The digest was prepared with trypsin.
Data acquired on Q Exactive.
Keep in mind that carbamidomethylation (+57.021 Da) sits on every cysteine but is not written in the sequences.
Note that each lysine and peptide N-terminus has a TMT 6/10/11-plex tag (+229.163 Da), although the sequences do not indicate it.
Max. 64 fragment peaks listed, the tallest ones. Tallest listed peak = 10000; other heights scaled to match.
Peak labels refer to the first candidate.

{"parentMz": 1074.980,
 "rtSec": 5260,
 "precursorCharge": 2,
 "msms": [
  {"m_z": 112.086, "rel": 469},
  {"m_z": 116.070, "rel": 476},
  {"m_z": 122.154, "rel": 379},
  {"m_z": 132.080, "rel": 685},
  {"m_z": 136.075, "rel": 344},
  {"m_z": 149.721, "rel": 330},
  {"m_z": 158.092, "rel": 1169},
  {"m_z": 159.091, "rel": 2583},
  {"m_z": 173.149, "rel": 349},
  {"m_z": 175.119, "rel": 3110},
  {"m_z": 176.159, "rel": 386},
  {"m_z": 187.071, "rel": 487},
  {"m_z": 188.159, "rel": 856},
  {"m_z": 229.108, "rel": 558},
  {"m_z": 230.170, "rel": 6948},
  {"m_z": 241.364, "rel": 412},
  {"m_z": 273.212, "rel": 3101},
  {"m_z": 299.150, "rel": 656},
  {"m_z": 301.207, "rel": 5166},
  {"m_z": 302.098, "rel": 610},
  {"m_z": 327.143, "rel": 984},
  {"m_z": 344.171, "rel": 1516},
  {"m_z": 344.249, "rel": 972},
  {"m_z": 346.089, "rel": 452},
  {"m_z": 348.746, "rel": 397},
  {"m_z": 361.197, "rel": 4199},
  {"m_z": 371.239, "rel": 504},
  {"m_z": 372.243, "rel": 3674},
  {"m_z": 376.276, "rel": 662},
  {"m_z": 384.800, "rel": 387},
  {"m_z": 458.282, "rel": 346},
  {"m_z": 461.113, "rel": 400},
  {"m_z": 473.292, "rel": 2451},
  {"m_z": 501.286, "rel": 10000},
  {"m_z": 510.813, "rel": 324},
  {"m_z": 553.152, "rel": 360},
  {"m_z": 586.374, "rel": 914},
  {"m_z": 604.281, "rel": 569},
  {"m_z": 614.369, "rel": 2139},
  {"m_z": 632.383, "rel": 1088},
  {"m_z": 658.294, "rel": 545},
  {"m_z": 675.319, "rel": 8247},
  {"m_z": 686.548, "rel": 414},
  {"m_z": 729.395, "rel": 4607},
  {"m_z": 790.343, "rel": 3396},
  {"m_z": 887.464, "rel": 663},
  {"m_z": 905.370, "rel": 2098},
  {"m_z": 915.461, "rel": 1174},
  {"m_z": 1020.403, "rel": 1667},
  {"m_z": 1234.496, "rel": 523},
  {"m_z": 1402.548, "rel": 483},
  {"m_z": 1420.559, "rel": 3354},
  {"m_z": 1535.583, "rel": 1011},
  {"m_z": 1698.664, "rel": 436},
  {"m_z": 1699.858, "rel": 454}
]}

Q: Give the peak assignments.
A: 175.119 (y1); 361.197 (y2); 604.281 (y5); 675.319 (y6); 790.343 (y7); 905.370 (y8); 1020.403 (y9); 1234.496 (y11); 1420.559 (y13); 1535.583 (y14); 301.207 (b1); 372.243 (b2); 501.286 (b3); 614.369 (b4); 729.395 (b5); 915.461 (b7); 158.092 (y1-NH3); 344.171 (y2-NH3); 658.294 (y6-NH3); 1402.548 (y13-H2O); 273.212 (a1); 344.249 (a2); 473.292 (a3); 586.374 (a4); 887.464 (a7); 187.071 (GE internal); 302.098 (N[+0.9840]GE internal); 346.089 (DDD internal); 461.113 (DDDD internal); 112.086 (Imm-R-NH3); 159.091 (Imm-W); 230.170 (tag ion)

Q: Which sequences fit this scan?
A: AAEIN[+0.9840]GEVDDDDAGGEWR - almost certain, 99%

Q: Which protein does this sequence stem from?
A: Unconventional myosin-XVIIIa (MYO18A, Q92614), residues 1355 to 1372.

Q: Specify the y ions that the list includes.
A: y1, y2, y5, y6, y7, y8, y9, y11, y13 and y14.